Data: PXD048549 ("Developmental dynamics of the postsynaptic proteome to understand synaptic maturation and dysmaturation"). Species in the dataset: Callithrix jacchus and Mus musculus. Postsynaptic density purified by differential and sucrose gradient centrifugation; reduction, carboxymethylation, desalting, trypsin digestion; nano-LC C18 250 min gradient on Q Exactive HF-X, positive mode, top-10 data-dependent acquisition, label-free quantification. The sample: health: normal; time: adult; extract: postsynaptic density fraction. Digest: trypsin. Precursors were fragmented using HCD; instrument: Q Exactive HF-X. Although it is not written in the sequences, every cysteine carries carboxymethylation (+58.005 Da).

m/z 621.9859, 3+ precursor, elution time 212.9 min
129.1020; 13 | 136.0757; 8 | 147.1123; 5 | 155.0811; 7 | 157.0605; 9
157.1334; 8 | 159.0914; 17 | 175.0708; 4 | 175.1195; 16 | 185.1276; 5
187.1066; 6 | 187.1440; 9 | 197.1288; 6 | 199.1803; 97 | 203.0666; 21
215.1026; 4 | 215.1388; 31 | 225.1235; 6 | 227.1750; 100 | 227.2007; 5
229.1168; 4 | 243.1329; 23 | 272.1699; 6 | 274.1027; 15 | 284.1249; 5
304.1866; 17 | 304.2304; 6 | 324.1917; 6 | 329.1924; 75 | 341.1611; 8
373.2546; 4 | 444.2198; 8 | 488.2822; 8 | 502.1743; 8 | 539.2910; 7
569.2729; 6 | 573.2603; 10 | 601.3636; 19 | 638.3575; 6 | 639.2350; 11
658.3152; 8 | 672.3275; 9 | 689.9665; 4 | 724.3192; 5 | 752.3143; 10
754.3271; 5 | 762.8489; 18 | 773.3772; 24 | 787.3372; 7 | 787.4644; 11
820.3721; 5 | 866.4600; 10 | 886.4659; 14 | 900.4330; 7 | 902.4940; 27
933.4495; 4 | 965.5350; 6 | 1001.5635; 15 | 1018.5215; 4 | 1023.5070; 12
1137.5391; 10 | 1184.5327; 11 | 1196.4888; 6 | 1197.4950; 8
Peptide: LLLPGWCHLTVEDGPR (secure, 99%)
PTMs: only the fixed ones | Precursor mass error: +0.5 ppm | Matched intensity: 59% | Measured neutral mass: 1862.936 Da
Fragment ions: 227.1750 [b2+], 199.1803 [a2+], 329.1924 [y3+], 215.1388 [int LT], 773.3772 [y7+], 762.8489 [y13++], 159.0914 [immonium W], 175.1195 [y1+], 886.4659 [y8+], 1023.5070 [y9+], 1184.5327 [y10+], 639.2350 [int PGWCH], 752.3143 [int PGWCHL], 573.2603 [y5+], 672.3275 [y6+], 187.1440 [int LT-CO], 341.1611 [int PGW], 444.2198 [y4+], 502.1743 [int PGWC], 155.0811 [int PG], 197.1288 [int LT-H2O], 272.1699 [y2+], 754.3271 [y13-NH3++], 229.1168 [int VE]